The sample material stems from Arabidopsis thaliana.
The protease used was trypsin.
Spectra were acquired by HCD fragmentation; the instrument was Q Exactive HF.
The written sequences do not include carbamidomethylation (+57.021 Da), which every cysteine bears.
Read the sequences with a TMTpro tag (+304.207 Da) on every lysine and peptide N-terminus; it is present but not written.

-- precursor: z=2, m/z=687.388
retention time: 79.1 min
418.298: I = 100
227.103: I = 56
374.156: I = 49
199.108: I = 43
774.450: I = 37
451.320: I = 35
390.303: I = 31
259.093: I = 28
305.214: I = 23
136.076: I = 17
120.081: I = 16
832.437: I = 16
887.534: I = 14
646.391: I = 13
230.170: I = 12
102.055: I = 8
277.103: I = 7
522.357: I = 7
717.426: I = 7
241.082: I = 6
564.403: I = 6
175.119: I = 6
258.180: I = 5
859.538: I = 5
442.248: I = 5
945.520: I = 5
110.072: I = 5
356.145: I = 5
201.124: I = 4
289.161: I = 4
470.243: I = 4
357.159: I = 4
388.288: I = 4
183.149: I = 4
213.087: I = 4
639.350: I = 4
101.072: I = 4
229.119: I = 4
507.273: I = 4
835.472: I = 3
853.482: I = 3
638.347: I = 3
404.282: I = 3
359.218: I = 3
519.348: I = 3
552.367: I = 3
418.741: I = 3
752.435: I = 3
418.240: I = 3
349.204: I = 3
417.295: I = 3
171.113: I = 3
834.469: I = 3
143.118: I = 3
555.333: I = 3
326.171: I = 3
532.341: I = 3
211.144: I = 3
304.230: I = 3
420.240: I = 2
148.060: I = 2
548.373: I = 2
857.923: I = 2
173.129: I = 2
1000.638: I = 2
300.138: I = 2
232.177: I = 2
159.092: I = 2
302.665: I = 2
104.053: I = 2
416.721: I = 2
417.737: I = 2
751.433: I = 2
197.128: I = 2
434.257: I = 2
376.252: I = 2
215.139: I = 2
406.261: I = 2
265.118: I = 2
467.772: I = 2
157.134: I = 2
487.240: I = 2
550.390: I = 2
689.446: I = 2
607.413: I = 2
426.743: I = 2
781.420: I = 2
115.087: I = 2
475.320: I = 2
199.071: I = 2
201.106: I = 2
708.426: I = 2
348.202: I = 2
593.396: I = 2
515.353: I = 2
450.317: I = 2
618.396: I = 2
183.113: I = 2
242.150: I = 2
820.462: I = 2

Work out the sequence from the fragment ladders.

The precursor's neutral mass is 1372.761 Da, given m/z 687.388 and charge 2+.

y series | from C-terminus | start H2O + H+ (19.018):
y1 148.060: +129.042 = E
y2 277.103: +129.043 = E
y3 374.156: +97.053 = P
y4 487.240: +113.084 = L/I
Gap between the last y ion and the whole peptide (MH+): 886.53 = a gap that this step does not resolve

b series from the N-terminal end, starting value H+ (1.007):
b1 418.298: +417.291 = L/I with the terminal +304.21
b2 515.353: +97.055 = P
b3 646.391: +131.038 = M
b4 717.426: +71.035 = A
b5 774.450: +57.024 = G
b6 887.534: +113.084 = L/I

The peptide assignment is IPMAGLLPEE, for which the calculated mass is 1372.760 Da. The ladders do not distinguish L from I.

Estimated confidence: 0.99
Fragment assignments: 148.060 (y1), 277.103 (y2), 374.156 (y3), 487.240 (y4), 418.298 (b1), 515.353 (b2), 646.391 (b3), 717.426 (b4), 774.450 (b5), 887.534 (b6), 259.093 (y2-H2O), 356.145 (y3-H2O), 390.303 (a1), 618.396 (a3), 859.538 (a6), 143.118 (int GL-CO), 171.113 (int GL), 183.149 (int LP-CO), 199.108 (int PE-CO), 211.144 (int LP), 227.103 (int PE), 242.150 (int AGL), 300.138 (int PMA), 357.159 (int PMAG), 470.243 (int PMAGL), 102.055 (immonium E), 104.053 (immonium M), 305.214 (whole tag)
Probable second peptide in the scan: EFGITVEAVVDAAK, 3+, precursor 686.40. Ions: 451.320 (y1), 522.357 (y2), 593.396 (y3), 638.347 (b3), 708.426 (y4), 751.433 (b4)